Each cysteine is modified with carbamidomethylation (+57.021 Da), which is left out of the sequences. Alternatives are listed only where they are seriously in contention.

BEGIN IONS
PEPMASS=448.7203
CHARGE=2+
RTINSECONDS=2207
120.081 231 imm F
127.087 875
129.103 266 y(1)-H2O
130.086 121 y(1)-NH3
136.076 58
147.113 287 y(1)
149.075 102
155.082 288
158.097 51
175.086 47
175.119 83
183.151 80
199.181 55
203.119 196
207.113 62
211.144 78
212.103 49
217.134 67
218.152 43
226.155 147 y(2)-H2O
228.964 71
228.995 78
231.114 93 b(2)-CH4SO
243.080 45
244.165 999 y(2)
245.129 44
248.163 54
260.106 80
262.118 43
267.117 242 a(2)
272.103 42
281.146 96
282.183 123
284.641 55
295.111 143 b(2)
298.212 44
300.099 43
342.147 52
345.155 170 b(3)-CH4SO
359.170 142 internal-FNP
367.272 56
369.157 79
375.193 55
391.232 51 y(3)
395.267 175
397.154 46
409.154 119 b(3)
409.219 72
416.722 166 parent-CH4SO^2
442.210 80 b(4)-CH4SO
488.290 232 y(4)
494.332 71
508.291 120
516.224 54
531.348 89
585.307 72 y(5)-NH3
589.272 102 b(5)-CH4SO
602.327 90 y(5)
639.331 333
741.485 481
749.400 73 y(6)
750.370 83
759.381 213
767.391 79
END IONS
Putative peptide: M[Oxidation]FNPFPK [secure]
Elemental formula: C43H61N9O10S
Monoisotopic mass: 895.4262 Da
Intensity explained: 43%
Backbone bonds with an ion: 6 of 6
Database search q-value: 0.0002
Likely interfering peptide: MQMVSFR/2 at m/z 449.72, with 175.119 y(1) | 260.106 b(2) | 409.219 y(3) | 508.291 y(4) | 639.331 y(5) | 767.391 y(6)

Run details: Recorded for this sample: organism: Metallosphaera javensis; material: whole cells; treatment: none (host monoculture). Enzymatic digestion was performed using trypsin. The spectra come from Orbitrap Exploris 480, and fragmentation was by HCD.